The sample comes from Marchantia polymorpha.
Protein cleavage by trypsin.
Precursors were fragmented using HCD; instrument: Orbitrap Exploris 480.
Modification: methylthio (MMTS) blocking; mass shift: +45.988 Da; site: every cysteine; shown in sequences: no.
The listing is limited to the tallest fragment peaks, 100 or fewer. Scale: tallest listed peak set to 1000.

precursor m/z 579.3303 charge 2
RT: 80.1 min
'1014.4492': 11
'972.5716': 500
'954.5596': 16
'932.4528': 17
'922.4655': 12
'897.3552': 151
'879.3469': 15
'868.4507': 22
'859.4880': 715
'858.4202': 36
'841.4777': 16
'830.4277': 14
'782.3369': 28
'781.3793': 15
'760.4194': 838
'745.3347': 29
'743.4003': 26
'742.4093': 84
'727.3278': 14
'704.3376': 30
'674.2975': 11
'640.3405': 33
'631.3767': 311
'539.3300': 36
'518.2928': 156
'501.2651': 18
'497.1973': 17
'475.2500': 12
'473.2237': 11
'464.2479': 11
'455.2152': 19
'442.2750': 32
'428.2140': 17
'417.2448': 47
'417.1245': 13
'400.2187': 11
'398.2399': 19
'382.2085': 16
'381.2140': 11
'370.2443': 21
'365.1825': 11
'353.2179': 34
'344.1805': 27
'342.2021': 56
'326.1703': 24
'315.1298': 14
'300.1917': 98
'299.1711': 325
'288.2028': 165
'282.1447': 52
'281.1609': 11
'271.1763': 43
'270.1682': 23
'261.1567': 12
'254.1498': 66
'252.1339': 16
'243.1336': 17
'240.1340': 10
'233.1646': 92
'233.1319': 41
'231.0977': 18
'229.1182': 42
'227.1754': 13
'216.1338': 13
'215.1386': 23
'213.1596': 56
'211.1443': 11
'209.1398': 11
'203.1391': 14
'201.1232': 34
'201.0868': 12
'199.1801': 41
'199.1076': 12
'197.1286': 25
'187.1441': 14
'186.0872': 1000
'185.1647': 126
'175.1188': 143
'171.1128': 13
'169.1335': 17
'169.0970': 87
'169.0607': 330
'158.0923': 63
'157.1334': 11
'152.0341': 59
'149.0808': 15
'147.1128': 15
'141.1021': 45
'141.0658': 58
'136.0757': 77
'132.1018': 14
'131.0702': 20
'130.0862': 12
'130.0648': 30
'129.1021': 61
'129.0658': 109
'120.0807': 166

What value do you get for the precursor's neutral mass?
1156.646 Da, from (m/z − 1.00728) × 2.

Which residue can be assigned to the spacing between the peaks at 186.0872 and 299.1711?
With a residue mass of 113.0841, leucine or isoleucine (L/I) matches the gap of 113.0839.

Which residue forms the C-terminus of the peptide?
R = arginine.

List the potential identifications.
GQLVELTELR
Certainty: confident

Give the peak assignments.
- a2, 158.0923
- b2-NH3, 169.0607
- y1, 175.1188
- int. LV-CO, 185.1647
- b2, 186.0872
- int. LT-CO, 187.1441
- int. LT-H2O, 197.1286
- int. VE-CO, 201.1232
- int. LV, 213.1596
- int. LT, 215.1386
- int. VE, 229.1182
- int. TE, 231.0977
- int. EL, 243.1336
- a3, 271.1763
- b3-H2O, 281.1609
- b3-NH3, 282.1447
- y2, 288.2028
- b3, 299.1711
- int. ELT-H2O, 326.1703
- int. LVE, 342.2021
- int. ELT, 344.1805
- a4, 370.2443
- b4-NH3, 381.2140
- b4, 398.2399
- y3-NH3, 400.2187
- y3, 417.2448
- int. ELTE, 473.2237
- y4-NH3, 501.2651
- y4, 518.2928
- y5, 631.3767
- y6-H2O, 742.4093
- y6-NH3, 743.4003
- y6, 760.4194
- y7-H2O, 841.4777
- y7, 859.4880
- y8-H2O, 954.5596
- y8, 972.5716

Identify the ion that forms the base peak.
Peak at m/z 186.0872, assigned b2: the first 2 residues (GQ), charge 1+.

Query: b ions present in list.
b2, b3 and b4.

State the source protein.
Protein kinase domain-containing protein (AXG93_3857s1210, A0A176W4E0), residues 605 to 614; the same sequence is also encoded elsewhere (other genes: 1).